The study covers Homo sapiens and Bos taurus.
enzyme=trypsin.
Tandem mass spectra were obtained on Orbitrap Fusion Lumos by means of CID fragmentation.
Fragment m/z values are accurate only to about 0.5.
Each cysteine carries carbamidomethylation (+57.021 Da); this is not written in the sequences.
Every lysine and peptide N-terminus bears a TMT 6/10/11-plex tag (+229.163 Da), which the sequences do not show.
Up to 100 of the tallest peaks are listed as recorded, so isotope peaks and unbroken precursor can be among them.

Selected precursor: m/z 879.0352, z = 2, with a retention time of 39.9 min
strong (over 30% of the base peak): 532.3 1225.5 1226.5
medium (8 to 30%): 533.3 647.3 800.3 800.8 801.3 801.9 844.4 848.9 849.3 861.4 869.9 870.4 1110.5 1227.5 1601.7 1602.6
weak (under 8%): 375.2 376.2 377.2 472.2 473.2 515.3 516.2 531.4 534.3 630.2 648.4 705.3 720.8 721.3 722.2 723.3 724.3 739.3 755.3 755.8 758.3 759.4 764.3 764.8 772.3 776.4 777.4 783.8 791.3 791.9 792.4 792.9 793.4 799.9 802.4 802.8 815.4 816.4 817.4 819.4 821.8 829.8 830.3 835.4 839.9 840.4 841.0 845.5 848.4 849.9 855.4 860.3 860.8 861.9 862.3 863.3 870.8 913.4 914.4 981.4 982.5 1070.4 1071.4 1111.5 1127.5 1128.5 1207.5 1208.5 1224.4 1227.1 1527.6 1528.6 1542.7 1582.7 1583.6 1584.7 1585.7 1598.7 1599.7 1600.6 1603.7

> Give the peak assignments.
[(532.3, "y2"), (647.3, "y3"), (913.4, "y5"), (844.4, "b4"), (981.4, "b5"), (1110.5, "b6"), (1225.5, "b7"), (515.3, "y2-NH3"), (869.9, "parent-H2O^2"), (516.2, "y2-NH3 isotope"), (533.3, "y2 isotope"), (648.4, "y3 isotope"), (845.5, "b4 isotope"), (914.4, "y5 isotope"), (982.5, "b5 isotope"), (1111.5, "b6 isotope"), (1226.5, "b7 isotope")]

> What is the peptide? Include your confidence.
1. SGLKHEDKR, 0.99

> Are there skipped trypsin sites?
2 missed: after K4 and K8.

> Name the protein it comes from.
SERPINE1 mRNA-binding protein 1 (SERBP1, Q8NC51, Homo sapiens), residues 208 to 216 (shared; other genes: 1).

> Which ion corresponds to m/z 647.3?
m/z 647.3, ion y3, the last 3 residues (DKR), charge 1+.

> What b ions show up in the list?
b4, b5, b6 and b7.